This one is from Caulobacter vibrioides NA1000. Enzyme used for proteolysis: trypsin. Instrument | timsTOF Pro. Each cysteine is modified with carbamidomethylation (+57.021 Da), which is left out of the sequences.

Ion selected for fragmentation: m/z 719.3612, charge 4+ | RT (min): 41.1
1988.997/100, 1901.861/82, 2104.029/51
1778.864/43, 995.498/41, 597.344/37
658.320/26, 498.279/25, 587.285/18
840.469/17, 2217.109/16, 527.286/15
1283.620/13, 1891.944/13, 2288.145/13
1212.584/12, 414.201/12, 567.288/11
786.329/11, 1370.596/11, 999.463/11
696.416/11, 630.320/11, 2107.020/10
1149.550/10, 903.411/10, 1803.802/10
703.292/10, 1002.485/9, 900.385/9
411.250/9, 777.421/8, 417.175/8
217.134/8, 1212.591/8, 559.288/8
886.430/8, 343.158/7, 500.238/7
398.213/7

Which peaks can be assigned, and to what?
217.134,a2
411.250,y3
417.175,b4
498.279,y4
559.288,a6
587.285,b6
597.344,y5
658.320,b7
696.416,y6
840.469,y8
886.430,b9
1212.584,y11
1283.620,y12
1778.864,y17
1891.944,y18
1988.997,y19
2104.029,y20
2217.109,y21
2288.145,y22

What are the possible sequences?
MLGDGLAIDPLGSTLHAPCDGSVVSVHR (confidence 0.99)

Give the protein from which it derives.
phosphoenolpyruvate--protein phosphotransferase (CCNA_00571, A0A0H3C647), residues 57 to 84 (other genes whose proteins hold it: 1).

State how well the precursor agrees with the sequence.
m/z (calc) = 719.3614; error = -0.2 ppm.

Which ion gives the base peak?
m/z 1988.997 is due to y19, that is, the last 19 residues (PLGSTLHAPCDGSVVSVHR), charge 1+.